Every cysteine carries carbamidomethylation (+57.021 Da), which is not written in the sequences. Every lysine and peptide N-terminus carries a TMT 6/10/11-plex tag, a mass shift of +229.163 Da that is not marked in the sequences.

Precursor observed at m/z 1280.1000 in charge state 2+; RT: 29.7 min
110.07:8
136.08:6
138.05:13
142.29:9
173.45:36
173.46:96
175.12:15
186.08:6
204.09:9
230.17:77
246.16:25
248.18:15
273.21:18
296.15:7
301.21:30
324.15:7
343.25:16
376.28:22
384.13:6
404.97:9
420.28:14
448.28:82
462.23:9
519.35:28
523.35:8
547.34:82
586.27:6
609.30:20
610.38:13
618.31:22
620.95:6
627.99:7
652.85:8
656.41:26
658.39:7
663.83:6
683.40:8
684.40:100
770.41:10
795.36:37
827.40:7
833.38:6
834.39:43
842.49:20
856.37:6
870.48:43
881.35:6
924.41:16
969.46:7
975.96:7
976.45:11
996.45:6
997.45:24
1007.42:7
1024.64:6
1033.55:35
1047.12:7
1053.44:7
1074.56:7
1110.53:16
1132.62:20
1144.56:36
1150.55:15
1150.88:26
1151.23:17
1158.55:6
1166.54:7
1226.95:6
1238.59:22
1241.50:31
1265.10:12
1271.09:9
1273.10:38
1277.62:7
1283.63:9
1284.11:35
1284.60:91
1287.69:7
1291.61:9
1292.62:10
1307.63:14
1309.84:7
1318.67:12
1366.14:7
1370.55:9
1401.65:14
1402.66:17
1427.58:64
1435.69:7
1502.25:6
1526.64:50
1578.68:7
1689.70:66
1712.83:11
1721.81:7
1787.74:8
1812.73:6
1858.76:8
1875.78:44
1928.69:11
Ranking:
* AFVHWYVGEGMEEGEFSEAR, very high
Mods: only the fixed ones
Precursor error: +4.5 ppm
Intensity explained: 52%
Bond coverage: 16 of 19
Measured neutral mass: 2558.185 Da
Stretches of unproven order: G10-M11, G14-E15, S17-E18
Peak annotations: 175.12 is y1, 246.16 is y2, 462.23 is y4, 609.30 is y5, 795.36 is y7, 924.41 is y8, 1053.44 is y9, 1241.50 is y11, 1370.55 is y12, 1427.58 is y13, 1526.64 is y14, 1689.70 is y15, 1875.78 is y16, 301.21 is b1, 448.28 is b2, 547.34 is b3, 684.40 is b4, 870.48 is b5, 1033.55 is b6, 1132.62 is b7, 1318.67 is b9, 975.96 is b15^2, 1858.76 is y16-NH3, 273.21 is a1, 420.28 is a2, 519.35 is a3, 656.41 is a4, 842.49 is a5, 1271.09 is prec-H2O^2, 296.15 is int(HW-CO), 324.15 is int(HW), 586.27 is int(VHWY), 110.07 is immonium H, 136.08 is immonium Y, 230.17 is cleaved tag, 976.45 is b15^2 13C

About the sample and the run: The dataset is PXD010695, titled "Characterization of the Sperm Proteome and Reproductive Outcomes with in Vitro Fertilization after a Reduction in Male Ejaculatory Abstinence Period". Source species: Homo sapiens. Recorded for this sample: material: sperm from semen; clinical group: normal. Protein digestion was performed with trypsin. Acquisition details: instrument Orbitrap Fusion, fragmentation HCD.